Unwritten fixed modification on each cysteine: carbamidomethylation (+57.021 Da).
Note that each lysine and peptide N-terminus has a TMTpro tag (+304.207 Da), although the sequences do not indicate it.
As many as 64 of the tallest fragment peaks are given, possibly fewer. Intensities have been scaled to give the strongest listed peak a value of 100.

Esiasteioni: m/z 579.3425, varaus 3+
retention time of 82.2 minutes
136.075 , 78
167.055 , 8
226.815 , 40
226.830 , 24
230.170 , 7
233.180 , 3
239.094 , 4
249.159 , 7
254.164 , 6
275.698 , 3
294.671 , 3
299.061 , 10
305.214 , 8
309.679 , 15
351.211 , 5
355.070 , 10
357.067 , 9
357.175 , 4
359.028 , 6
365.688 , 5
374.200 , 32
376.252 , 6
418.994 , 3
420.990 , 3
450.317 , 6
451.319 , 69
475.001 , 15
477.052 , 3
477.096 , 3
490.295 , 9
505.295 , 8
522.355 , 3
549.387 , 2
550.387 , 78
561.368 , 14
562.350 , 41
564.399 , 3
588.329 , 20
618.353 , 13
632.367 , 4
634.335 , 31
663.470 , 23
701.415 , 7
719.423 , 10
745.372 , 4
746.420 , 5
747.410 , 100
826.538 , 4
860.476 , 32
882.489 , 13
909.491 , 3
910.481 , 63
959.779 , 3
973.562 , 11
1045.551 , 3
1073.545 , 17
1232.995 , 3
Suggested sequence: AET(+27.99)LYYIVK
Estimated probability: 0.85
Modified residues: formylation on T3; Elemental formula: C70[13C]14H132N12[15N]4O22; Precursor error: +0.2 ppm; Intensity explained: 44%; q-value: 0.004; Precursor neutral mass: 1735.006 Da; Order not shown by the fragments: L4-Y5
Assigned peaks:
136.08  imm. Y
275.70  y2^2
305.21  cleaved tag
376.25  b1
451.32  y1
505.30  b2
550.39  y2
634.34  b3
663.47  y3
826.54  y4
882.49  a5
910.48  b5
1045.55  a6
1073.55  b6

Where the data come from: Proteolysis was carried out with trypsin. These spectra were measured on Orbitrap Fusion Lumos.